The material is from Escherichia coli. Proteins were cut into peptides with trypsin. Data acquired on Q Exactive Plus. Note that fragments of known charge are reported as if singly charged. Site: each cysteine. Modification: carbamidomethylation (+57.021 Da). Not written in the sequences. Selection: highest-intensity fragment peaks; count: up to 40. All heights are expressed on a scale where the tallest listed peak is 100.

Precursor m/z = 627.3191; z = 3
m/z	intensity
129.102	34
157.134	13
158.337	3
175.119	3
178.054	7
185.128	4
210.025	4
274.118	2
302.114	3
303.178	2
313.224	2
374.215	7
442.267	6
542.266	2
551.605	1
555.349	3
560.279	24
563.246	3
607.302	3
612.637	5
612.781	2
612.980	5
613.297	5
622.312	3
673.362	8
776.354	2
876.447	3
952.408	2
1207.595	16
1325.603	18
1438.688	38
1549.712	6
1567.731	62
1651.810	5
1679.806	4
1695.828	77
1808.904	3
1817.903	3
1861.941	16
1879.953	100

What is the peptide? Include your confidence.
ALQNWQQHIDEITQR
Match probability: 95%
Lower-ranked matches: none in contention

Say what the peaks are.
{"157.134": "a2", "175.119": "y1", "185.128": "b2", "303.178": "y2", "560.279": "b9(2+)", "613.297": "b5", "1567.731": "y12", "1695.828": "y13", "1808.904": "y14"}

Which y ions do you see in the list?
y1, y2, y12, y13 and y14.

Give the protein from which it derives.
Cell filamentation protein Fic (Z5009, A0A9Q6ZIW7), residues 334 to 348.

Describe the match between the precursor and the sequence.
Theory gives m/z 627.3185; the error is then +1.0 ppm.

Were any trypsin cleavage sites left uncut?
Missed sites: 0.